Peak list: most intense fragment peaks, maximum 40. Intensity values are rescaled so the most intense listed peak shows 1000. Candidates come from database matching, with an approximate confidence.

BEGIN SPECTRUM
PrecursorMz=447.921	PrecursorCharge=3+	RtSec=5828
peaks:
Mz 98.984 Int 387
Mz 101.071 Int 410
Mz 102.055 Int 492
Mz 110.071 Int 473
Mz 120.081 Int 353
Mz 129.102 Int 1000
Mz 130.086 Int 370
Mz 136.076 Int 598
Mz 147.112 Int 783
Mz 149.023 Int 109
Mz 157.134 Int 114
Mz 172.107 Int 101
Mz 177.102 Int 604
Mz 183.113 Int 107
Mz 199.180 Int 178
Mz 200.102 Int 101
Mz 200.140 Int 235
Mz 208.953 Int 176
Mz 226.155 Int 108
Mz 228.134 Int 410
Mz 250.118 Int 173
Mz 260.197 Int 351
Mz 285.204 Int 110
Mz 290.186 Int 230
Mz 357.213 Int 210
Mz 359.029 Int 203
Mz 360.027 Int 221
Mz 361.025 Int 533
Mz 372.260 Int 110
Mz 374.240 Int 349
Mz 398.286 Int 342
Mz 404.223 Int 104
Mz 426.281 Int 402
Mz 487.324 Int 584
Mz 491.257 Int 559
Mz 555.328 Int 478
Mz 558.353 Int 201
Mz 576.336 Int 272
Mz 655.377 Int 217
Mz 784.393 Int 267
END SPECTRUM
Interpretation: IRGVENDALNLK
Conf.: 99%
Could also be: n/a
Modifications: none
Calculated monoisotopic mass: 1340.7412 Da
Intensity explained: 45%
Bond coverage: 7 of 11
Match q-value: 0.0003
Protein match: UDP-N-acetylglucosamine 1-carboxyvinyltransferase (murA, P56189)
Residues: 217-228
Precursor neutral mass: 1340.741 Da
Residues the ladder does not order: I1-V4, N6-D7
Fragment matches: 102.055 [imm. E]; 129.102 [y1-H2O]; 130.086 [y1-NH3]; 147.112 [y1]; 260.197 [y2]; 357.213 [y3-NH3]; 374.240 [y3]; 398.286 [a4]; 426.281 [b4]; 487.324 [y4]; 555.328 [b5]; 655.377 [y6-H2O]; 784.393 [b7]

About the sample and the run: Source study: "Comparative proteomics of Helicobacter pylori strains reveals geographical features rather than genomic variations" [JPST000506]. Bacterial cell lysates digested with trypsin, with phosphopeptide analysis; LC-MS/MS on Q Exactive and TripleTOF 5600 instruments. Conditions of this sample: organism: Helicobacter pylori. Digestion protease: trypsin.